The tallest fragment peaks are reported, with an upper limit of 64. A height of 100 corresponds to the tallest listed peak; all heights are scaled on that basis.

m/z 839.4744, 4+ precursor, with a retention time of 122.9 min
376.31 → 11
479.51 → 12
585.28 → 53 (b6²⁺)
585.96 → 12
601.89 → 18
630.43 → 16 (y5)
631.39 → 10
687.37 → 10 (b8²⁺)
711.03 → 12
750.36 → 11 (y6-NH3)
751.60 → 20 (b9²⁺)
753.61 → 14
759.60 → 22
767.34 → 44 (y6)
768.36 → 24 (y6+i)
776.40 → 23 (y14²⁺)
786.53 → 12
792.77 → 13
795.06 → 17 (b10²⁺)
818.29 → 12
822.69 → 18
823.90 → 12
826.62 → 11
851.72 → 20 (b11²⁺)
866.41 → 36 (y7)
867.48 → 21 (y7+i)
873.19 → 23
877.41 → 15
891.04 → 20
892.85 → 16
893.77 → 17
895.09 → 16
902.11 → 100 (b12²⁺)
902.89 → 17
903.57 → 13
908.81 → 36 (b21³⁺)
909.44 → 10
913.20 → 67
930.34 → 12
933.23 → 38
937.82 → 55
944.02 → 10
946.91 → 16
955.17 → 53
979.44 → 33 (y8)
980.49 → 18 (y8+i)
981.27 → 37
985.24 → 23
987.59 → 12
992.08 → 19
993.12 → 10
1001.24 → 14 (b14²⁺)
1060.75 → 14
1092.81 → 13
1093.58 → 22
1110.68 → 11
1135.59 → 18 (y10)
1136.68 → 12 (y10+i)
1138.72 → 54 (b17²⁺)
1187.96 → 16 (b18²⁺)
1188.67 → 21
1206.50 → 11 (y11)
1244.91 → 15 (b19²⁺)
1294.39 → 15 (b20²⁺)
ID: (tmt)-ELQK(tmt)PDGFQSLTPTFAGVLVHIDNLR selected as M+1 (confidence 0.90)
Intensity explained: 45%
Bond coverage: 14 of 25
From protein: GDH/6PGL endoplasmic bifunctional protein (H6pd, Q8CFX1)
Protein's organism: Mus musculus

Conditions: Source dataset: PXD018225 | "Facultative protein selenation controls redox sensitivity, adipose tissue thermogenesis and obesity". The biological source of the sample is Mus musculus. The protease here was trypsin. Acquisition: CID on LTQ Orbitrap Velos. Fragment m/z values are accurate only to about 0.5.